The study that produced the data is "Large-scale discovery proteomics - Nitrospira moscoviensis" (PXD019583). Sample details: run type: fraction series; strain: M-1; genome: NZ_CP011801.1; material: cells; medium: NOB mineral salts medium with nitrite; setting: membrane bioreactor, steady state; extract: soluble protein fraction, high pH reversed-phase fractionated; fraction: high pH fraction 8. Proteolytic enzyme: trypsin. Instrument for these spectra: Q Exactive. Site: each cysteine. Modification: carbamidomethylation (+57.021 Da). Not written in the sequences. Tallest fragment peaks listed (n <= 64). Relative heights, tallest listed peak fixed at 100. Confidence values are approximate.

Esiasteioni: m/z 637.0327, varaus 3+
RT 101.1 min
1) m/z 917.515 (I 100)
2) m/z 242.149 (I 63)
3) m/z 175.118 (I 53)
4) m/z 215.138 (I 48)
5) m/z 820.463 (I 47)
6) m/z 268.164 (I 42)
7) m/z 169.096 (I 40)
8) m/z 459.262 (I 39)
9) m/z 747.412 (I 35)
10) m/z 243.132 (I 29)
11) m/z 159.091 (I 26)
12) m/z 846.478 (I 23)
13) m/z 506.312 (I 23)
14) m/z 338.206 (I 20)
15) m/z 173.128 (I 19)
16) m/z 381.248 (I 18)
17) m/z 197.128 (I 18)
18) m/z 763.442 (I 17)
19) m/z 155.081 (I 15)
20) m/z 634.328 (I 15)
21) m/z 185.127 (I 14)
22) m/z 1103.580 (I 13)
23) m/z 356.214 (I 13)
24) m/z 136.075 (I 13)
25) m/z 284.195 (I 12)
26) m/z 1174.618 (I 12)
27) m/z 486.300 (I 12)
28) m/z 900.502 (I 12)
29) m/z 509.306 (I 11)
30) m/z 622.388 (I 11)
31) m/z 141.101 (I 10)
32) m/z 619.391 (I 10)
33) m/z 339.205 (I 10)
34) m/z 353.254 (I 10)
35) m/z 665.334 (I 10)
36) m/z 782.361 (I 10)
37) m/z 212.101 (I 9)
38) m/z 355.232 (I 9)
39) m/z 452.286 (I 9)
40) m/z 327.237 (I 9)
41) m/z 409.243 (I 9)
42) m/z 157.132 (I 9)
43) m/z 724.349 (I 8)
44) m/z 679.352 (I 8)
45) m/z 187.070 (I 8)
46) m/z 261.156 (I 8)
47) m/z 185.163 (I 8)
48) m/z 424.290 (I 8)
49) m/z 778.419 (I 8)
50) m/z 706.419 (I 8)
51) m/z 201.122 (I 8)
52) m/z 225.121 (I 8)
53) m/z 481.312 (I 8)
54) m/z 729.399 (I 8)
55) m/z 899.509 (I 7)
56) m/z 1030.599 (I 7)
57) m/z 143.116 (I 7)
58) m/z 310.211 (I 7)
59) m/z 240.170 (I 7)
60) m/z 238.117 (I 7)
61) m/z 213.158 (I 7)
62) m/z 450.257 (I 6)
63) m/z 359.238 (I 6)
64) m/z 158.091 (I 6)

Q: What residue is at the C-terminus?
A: Arginine (R).

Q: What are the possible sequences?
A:
1. AGLLPAVLAGEPGGSLFLAR [confident, 99%]

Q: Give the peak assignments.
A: y9 917.515, b3 242.149, y1 175.118, y8 820.463, int(PAV) 268.164, int(PA) 169.096, y9(2+) 459.262, int(SL-CO) 173.128, int(GLLP) 381.248, y7 763.442, int(PG) 155.081, int(LA) 185.127, y11 1103.580, int(GLL) 284.195, y12 1174.618, int(PAVLAG) 509.306, b7 622.388, int(PA-CO) 141.101, y5 619.391, int(PGG) 212.101, b4 355.232, b5 452.286, a4 327.237, int(LA-CO) 157.132, int(GE) 187.070, int(VL-CO) 185.163, a5 424.290, y6 706.419, int(SL) 201.122, y15(2+) 729.399, y9-H2O 899.509, int(VL) 213.158, y9-H2O(2+) 450.257, y3 359.238, y1-NH3 158.091

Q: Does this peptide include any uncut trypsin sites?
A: No missed cleavages.

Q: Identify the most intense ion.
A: Ion: y9. m/z: 917.515. Corresponds to the last 9 residues (PGGSLFLAR), charge 1+.

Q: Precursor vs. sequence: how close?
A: Against the calculated m/z of 637.0350, the error is -3.7 ppm.

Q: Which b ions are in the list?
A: b3, b4, b5 and b7.